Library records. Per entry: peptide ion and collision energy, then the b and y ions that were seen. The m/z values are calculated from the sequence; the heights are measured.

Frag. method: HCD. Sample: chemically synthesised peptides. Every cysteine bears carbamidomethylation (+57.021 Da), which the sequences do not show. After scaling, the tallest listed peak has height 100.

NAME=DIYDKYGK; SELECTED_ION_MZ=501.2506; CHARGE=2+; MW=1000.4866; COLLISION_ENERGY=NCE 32
Product m/z | intensity | Ion
773.38 | 100 | y6
610.32 | 29 | y5
387.20 | 27 | y6++
367.20 | 23 | y3
229.12 | 21 | b2
495.29 | 20 | y4
204.13 | 8 | y2
443.74 | 8 | y7++
147.11 | 6 | y1
798.37 | 1 | b6
392.18 | 1 | b3
855.39 | 1 | b7
507.21 | 1 | b4
635.30 | 1 | b5
305.66 | 1 | y5++
886.47 | 1 | y7

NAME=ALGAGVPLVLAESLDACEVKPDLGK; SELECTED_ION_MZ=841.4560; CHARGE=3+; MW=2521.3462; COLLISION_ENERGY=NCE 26
Product m/z | intensity | Ion
1027.55 | 100 | y19++
529.30 | 26 | y5
242.15 | 19 | b3
469.28 | 19 | b6
1169.62 | 16 | y23++
185.13 | 15 | b2
1105.59 | 13 | y21++
370.21 | 11 | b5
657.39 | 11 | y6
922.48 | 9 | y17++
317.22 | 9 | y3
872.94 | 8 | y16++
1116.57 | 7 | y10
1231.60 | 6 | y11
1077.08 | 6 | y20++
1631.79 | 5 | y15
1431.71 | 5 | y13
816.40 | 5 | y15++
1560.76 | 5 | y14
780.88 | 5 | y14++
313.19 | 4 | b4
1045.53 | 4 | y9
147.11 | 4 | y1
979.02 | 3 | y18++
204.13 | 3 | y2
756.46 | 2 | y7
432.25 | 2 | y4

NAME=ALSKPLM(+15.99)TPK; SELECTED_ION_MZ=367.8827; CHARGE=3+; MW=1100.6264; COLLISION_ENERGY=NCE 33
Product m/z | intensity | Ion
702.39 | 100 | y6
244.17 | 32 | y2
351.70 | 23 | y6++
492.25 | 14 | y4
605.33 | 14 | y5
345.21 | 12 | y3
147.11 | 12 | y1
185.13 | 10 | b2
415.74 | 4 | y7++
830.48 | 1 | y7

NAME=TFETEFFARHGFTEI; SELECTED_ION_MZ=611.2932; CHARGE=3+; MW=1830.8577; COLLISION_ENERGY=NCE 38
Product m/z | intensity | Ion
249.12 | 100 | b2
132.10 | 60 | y1
1077.55 | 43 | y9
930.48 | 35 | y8
1224.62 | 29 | y10
378.17 | 21 | b3
859.44 | 17 | y7
662.31 | 15 | b11++
727.86 | 15 | y12++
1353.66 | 14 | y11
703.34 | 9 | y6
792.38 | 8 | y13++
612.81 | 8 | y10++
479.21 | 7 | b4
1454.71 | 7 | y12